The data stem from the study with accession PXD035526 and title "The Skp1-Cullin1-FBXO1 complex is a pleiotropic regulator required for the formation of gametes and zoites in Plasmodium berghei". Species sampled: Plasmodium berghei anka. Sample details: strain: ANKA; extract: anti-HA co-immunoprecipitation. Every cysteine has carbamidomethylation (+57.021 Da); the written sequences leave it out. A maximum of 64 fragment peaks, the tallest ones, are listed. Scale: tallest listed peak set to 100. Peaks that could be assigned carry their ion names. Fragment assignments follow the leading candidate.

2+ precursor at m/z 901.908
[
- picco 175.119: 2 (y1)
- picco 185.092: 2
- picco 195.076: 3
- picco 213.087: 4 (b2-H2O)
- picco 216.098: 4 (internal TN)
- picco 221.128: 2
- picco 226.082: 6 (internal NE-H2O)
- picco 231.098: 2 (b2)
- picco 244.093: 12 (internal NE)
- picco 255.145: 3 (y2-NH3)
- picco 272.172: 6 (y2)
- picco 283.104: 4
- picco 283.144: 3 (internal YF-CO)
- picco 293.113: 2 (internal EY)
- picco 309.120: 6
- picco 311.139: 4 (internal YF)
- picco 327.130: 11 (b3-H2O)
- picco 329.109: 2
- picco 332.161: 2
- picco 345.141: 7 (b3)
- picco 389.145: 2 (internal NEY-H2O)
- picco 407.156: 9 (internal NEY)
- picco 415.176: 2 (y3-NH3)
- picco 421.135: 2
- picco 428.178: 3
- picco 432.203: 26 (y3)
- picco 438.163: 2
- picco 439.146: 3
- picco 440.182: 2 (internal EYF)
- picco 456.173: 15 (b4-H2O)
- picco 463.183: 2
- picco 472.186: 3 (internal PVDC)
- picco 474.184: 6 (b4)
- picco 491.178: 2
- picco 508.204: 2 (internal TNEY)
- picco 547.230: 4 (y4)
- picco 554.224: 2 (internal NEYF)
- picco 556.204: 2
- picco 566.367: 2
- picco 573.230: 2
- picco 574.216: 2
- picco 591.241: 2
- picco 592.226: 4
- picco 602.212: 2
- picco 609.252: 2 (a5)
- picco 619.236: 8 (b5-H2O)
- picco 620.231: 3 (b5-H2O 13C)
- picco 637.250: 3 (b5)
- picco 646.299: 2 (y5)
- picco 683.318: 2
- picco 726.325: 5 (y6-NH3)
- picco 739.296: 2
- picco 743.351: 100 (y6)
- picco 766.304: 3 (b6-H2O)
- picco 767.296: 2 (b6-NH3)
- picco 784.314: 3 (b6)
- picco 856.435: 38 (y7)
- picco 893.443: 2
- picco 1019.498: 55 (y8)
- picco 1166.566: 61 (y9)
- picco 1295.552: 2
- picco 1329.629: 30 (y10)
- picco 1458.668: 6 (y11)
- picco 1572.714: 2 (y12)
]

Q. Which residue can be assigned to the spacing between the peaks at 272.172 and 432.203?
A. A residue mass of 160.031, that of cysteine (C) with carbamidomethylation, matches the observed gap of 160.031.

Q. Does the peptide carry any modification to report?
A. None.

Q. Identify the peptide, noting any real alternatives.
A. ETNEYFYLPVDCPR - confident, 99%